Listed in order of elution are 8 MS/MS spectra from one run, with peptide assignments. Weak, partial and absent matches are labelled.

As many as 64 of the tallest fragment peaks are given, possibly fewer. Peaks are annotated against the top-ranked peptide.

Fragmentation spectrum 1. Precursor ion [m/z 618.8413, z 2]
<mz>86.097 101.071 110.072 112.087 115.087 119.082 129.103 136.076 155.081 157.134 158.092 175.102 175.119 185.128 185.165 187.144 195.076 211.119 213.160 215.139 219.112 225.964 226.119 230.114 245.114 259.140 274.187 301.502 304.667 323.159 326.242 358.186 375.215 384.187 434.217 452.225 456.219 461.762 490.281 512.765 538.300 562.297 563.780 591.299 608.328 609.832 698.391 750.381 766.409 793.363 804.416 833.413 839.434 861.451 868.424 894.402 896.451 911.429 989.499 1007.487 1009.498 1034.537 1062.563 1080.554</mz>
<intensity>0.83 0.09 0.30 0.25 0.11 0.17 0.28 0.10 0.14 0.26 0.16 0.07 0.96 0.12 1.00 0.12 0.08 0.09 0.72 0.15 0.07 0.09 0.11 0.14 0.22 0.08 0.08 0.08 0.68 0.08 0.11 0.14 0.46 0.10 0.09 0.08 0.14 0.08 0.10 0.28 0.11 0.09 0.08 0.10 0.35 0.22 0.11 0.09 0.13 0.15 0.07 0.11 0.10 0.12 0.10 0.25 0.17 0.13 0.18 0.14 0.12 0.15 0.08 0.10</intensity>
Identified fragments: 175.119: y1, 538.300: y4, 766.409: y6, 461.762: y7²⁺, 185.128: b2, 698.391: b6, 861.451: b7, 158.092: y1-NH3, 259.140: y2-NH3, 1034.537: y8-NH3, 157.134: a2, 609.832: precursor-NH3²⁺, 86.097: imm L/I, 112.087: imm R-NH3, 136.076: imm Y
Proposed peptide: AIERVEYVTR selected as M+1
Confidence: 0.90
PTMs: none
Theoretical neutral mass: 1234.6670 Da
Intensity explained: 30%
Protein match: TetR/AcrR family transcriptional regulator (OGH68_18870, A0ABY6IC71)
Observed mass: 1235.668 Da (M+1 peak)
Likely also present: LVITSDGGYRR/2 at m/z 618.84, with 213.160: b2, 326.242: b3, 608.328: y5, 911.429: y8, 1062.563: b10

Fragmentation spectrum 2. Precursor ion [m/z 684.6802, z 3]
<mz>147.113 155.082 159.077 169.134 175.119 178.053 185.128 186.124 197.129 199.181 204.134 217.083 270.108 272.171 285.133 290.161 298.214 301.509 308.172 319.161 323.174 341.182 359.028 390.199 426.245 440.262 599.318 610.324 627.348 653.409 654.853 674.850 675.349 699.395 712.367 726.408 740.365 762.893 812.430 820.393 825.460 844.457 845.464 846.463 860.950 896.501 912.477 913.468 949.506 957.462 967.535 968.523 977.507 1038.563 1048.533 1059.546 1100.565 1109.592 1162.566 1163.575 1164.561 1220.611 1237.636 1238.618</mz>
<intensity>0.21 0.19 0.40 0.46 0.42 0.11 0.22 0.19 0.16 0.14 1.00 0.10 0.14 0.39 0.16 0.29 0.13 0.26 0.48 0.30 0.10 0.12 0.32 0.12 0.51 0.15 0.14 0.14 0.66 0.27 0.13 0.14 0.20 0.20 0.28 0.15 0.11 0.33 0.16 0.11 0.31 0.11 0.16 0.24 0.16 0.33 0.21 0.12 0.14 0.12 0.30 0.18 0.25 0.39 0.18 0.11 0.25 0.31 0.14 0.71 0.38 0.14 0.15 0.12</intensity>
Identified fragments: 175.119: y1, 272.171: y2, 426.245: y4, 653.409: y6, 825.460: y8, 896.501: y9, 967.535: y10, 1038.563: y11, 1109.592: y12, 654.853: y14²⁺, 712.367: y15²⁺, 762.893: y16²⁺, 812.430: y17²⁺, 860.950: y18²⁺, 159.077: b2, 610.324: y13-H2O²⁺, 270.108: int DGP
Proposed peptide: SADGPVTDAQAAAAGDKVPGPR selected as M+1
Confidence: 0.99
PTMs: none
Theoretical neutral mass: 2050.0079 Da
Intensity explained: 32%
Observed mass: 2051.019 Da (M+1 peak)

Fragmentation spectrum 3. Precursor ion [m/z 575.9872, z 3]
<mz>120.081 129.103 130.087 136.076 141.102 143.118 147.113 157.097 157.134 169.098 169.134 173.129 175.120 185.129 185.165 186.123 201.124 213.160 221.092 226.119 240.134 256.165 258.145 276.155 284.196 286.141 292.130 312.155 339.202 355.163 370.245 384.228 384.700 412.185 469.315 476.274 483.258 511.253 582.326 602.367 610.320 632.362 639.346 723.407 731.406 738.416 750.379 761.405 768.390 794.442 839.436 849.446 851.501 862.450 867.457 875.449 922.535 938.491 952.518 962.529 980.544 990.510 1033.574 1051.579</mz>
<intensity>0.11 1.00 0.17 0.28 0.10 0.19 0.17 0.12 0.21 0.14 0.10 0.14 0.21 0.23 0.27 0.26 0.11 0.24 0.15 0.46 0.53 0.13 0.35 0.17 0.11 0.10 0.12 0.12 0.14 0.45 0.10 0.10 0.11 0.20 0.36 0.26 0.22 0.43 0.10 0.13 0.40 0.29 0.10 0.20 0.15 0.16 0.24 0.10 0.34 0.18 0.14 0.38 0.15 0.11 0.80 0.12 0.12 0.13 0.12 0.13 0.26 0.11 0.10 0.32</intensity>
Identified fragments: 147.113: y1, 276.155: y2, 476.274: y4, 632.362: y6, 761.405: y7, 875.449: y8, 185.129: b2, 370.245: b3, 469.315: b4, 851.501: b8, 129.103: y1-H2O, 130.087: y1-NH3, 258.145: y2-H2O, 157.134: a2
Proposed peptide: LAK(cam)VPVDANEGVSIEK
Confidence: 0.50
Could also be: (cam)-LAKVPVDANEGVSIEK 0.20
The fragments leave the site open.
Observed mass: 1724.940 Da

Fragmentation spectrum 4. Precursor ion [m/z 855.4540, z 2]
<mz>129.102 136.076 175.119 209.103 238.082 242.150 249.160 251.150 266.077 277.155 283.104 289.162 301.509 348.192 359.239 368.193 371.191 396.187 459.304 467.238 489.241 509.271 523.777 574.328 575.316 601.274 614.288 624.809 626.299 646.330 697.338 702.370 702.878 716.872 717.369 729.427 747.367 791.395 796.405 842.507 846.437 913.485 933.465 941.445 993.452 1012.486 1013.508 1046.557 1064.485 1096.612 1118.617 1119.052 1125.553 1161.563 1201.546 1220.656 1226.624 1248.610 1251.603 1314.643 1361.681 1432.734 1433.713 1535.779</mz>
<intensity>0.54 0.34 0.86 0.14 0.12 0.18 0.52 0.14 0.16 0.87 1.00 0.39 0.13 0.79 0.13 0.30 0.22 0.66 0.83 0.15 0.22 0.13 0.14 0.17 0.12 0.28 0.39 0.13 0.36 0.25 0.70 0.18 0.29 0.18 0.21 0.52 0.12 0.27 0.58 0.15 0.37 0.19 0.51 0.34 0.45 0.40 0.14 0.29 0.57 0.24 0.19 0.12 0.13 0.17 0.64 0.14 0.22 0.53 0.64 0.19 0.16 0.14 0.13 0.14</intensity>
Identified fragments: 175.119: y1, 289.162: y2, 489.241: y4, 626.299: y5, 697.338: y6, 796.405: y7, 933.465: y8, 467.238: y8²⁺, 1046.557: y9, 523.777: y9²⁺, 1161.563: y10, 1248.610: y11, 624.809: y11²⁺, 1361.681: y12, 1432.734: y13, 716.872: y13²⁺, 277.155: b2, 348.192: b3, 913.485: b8, 1220.656: b11, 249.160: a2, 846.437: precursor-NH3²⁺, 209.103: int AH, 251.150: int LH, 136.076: imm Y, 717.369: y13²⁺ M+1
Proposed peptide: LYAISDLHVAHAENR selected as M+1
Confidence: 0.90
PTMs: none
Theoretical neutral mass: 1707.8693 Da
Intensity explained: 44%
Observed mass: 1708.893 Da (M+1 peak)

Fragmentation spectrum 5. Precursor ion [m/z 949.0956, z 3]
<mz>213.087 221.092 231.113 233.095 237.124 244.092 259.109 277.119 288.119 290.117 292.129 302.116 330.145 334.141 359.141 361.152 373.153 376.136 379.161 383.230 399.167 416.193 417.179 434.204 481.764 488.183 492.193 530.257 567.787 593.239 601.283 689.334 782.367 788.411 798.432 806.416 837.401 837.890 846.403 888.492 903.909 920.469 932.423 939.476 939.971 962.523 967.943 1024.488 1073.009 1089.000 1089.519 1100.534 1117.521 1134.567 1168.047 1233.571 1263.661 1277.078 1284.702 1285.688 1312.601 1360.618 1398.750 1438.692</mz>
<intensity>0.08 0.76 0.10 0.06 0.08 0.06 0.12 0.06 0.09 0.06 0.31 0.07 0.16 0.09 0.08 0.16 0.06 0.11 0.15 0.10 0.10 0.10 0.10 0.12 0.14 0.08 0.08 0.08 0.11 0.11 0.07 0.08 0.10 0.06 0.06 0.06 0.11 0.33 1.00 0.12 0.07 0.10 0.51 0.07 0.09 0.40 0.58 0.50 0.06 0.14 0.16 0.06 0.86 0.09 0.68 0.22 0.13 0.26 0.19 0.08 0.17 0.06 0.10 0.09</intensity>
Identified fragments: 962.523: y8, 481.764: y8²⁺, 1134.567: y10, 567.787: y10²⁺, 689.334: y12²⁺, 782.367: y13²⁺, 846.403: y14²⁺, 903.909: y15²⁺, 932.423: y16²⁺, 967.943: y17²⁺, 1024.488: y18²⁺, 1089.000: y19²⁺, 1117.521: y20²⁺, 1168.047: y21²⁺, 1233.571: y22²⁺, 1277.078: y23²⁺, 1312.601: y24²⁺, 221.092: b2, 292.129: b3, 379.161: b4, 1360.618: y12-NH3, 837.401: y14-H2O²⁺, 837.890: y14-NH3²⁺, 361.152: b4-H2O, 492.193: b5-H2O, 593.239: b6-H2O, 233.095: int MT, 244.092: int DQ, 288.119: int TGE, 290.117: int ASM
Proposed peptide: GYASMTGELAGDQWNEGDVSC(cam)SVVRR selected as M+1
Confidence: 0.99
PTMs: carbamidomethylation on C21
Theoretical neutral mass: 2843.2603 Da
Intensity explained: 72%
Protein match: Adenylosuccinate lyase (purB, A0ABY6I271)
Observed mass: 2844.265 Da (M+1 peak)

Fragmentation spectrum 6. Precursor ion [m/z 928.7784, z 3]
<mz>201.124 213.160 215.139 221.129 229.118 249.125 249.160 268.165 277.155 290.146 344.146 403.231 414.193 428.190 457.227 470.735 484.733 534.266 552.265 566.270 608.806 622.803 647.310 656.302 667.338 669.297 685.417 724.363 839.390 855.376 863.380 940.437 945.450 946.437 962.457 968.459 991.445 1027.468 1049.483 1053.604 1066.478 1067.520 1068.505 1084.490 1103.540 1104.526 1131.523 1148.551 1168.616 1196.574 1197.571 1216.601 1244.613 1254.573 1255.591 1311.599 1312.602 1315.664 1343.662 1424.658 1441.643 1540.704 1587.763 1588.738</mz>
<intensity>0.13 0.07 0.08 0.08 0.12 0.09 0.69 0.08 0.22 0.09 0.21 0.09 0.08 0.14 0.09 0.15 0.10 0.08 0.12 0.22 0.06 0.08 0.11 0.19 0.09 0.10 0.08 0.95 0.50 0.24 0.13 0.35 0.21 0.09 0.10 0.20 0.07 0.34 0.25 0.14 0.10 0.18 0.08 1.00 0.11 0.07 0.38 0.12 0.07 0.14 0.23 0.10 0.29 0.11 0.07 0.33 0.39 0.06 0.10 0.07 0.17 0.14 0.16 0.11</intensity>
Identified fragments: 290.146: y2, 403.231: y3, 667.338: y5, 724.363: y6, 839.390: y7, 940.437: y8, 1027.468: y9, 1084.490: y10, 1197.571: y11, 1312.602: y12, 1441.643: y13, 1540.704: y14, 1148.551: y20²⁺, 1254.573: y22²⁺, 277.155: b2, 945.450: b8, 1131.523: b9, 566.270: b9²⁺, 1244.613: b10, 622.803: b10²⁺, 1343.662: b11, 1587.763: b13, 1066.478: y10-H2O, 249.160: a2, 201.124: int VE-CO, 213.160: int IV, 229.118: int VE, 344.146: int VED, 457.227: int IVED, 669.297: int PDRDGQ
Proposed peptide: IYPDRDGQWIVEDLGSTN(deam)GTYLDR
Confidence: 0.99
PTMs: deamidation on N18
Theoretical neutral mass: 2783.3039 Da
Intensity explained: 66%
Protein match: FHA domain-containing protein (OGH68_18785, A0ABY6I8I2)
Observed mass: 2783.313 Da

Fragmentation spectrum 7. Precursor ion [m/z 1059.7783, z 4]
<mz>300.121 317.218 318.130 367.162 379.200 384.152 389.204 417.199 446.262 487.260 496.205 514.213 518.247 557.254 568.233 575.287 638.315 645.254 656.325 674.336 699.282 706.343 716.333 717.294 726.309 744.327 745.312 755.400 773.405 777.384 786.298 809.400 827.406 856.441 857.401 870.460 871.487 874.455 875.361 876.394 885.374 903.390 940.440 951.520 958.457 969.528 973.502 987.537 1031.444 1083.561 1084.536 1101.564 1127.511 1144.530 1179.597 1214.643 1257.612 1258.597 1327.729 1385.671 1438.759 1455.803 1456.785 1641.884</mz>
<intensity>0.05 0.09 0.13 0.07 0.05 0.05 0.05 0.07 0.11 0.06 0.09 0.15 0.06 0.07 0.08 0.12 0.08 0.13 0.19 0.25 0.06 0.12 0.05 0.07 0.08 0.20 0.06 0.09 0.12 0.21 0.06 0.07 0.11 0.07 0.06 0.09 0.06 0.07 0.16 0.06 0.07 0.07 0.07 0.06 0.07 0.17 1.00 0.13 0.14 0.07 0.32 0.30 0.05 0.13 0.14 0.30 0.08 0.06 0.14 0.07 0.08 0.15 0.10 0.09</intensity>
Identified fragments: 317.218: y3, 446.262: y4, 706.343: y6, 777.384: y7, 973.502: y9, 487.260: y9²⁺, 1101.564: y10, 1214.643: y11, 1327.729: y12, 1455.803: y13, 1641.884: y15, 1179.597: y22²⁺, 318.130: b3, 417.199: b4, 518.247: b5, 674.336: b7, 773.405: b8, 874.455: b9, 987.537: b10, 1083.561: y10-H2O, 1084.536: y10-NH3, 1438.759: y13-NH3, 300.121: b3-H2O, 557.254: b6-H2O, 656.325: b7-H2O, 755.400: b8-H2O, 856.441: b9-H2O, 969.528: b10-H2O, 389.204: a4, 384.152: int PGDN, 514.213: int PEGTE
Proposed peptide: TTDVTGVVTLPEGTEM(ox)VMPGDNTTMSVQLIQPVAMEEGLK selected as M+1
Confidence: 0.40
Could also be: TTDVTGVVTLPEGTEMVM(ox)PGDNTTMSVQLIQPVAMEEGLK selected as M+1 0.40; TTDVTGVVTLPEGTEMVMPGDNTTM(ox)SVQLIQPVAMEEGLK selected as M+1 0.05
The fragments leave the site open.
Protein match: Elongation factor Tu (tuf, A0ABY6ICY7)
Observed mass: 4235.084 Da (M+1 peak)

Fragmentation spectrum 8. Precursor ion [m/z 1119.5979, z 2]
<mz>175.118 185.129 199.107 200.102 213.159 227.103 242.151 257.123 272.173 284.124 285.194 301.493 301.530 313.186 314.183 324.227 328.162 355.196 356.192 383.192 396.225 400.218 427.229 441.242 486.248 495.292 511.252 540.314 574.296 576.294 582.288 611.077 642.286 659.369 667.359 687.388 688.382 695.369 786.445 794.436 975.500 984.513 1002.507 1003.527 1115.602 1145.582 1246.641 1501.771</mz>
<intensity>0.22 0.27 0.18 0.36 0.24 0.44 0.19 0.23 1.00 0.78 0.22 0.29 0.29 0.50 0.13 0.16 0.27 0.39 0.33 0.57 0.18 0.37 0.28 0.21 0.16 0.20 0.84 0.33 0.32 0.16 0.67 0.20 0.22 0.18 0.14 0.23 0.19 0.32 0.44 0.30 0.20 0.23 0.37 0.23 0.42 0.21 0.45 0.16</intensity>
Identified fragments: 975.500: y9, 185.129: b2, 242.151: b3, 313.186: b4, 441.242: b5, 540.314: b6, 687.388: b7, 786.445: b8, 1002.507: b10, 1115.602: b11, 576.294: y5-NH3, 984.513: b10-H2O, 200.102: int AGA, 257.123: int GAQ, 284.124: int PEG, 328.162: int AGAQ, 356.192: int GAQV, 383.192: int PEGV, 511.252: int PEGVQ, 582.288: int PEGVQA
Proposed peptide: IAGAQVFVSEIM(ox)PEGVQALVY selected as M+1
Confidence: 0.90
PTMs: oxidation on M12
Theoretical neutral mass: 2236.1450 Da
Intensity explained: 50%
Protein match: DsrE family protein (OGH68_16870, A0ABY6I8G5)
Observed mass: 2237.181 Da (M+1 peak)

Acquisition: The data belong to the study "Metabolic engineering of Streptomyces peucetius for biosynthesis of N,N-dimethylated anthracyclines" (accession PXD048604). organism=Streptomyces peucetius subsp. caesius. Digest: trypsin. MS2 spectra: HCD, acquired on Q Exactive HF.